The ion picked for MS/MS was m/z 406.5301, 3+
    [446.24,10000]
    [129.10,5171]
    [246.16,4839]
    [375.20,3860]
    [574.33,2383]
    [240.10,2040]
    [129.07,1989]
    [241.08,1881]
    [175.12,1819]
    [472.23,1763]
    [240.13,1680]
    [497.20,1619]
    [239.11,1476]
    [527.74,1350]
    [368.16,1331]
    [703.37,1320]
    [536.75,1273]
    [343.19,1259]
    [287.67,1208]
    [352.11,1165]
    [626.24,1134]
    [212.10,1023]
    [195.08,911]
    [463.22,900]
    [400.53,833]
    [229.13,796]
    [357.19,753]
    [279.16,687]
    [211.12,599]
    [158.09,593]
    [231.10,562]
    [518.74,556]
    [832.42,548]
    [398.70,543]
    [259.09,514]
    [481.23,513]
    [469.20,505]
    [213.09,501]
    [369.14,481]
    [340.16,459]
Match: QQEEEKAEAR, very strong
Modified residues: none
Formula: C48H80N16O21
Organism: Homo sapiens
Neutral mass: 1216.568 Da
Ion assignments: y1 +R at 175.12; y2 +A at 246.16; y3 +E at 375.20; y4 +A at 446.24; y5 +K at 574.33; y5 2+ at 287.67; y6 +E at 703.37; y7 +E at 832.42; y8 2+ +E at 481.23; y1-NH3 at 158.09; y3-H2O at 357.19; y5-NH3 2+ at 279.16; y6-H2O 2+ at 343.19; y8-H2O 2+ at 472.23; y9-NH3 2+ at 536.75; b2-H2O at 239.11; b2-NH3 at 240.10; b3-H2O at 368.16; b3-NH3 at 369.14; b4-H2O at 497.20; b5-H2O at 626.24; a2 at 229.13; parent-H2O 3+ at 400.53; int. EE-CO at 231.10; int. EE-H2O at 241.08; int. EE at 259.09

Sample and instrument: Organism of origin: Homo sapiens. Sample conditions: clinical group: histologically normal; time: adult; material: pancreas; extract: basic reversed-phase peptide fractionation; method: basic reversed-phase fractionation, LTQ Orbitrap Elite; fraction: 03. Digestion: trypsin. For these spectra the fragmentation method was HCD.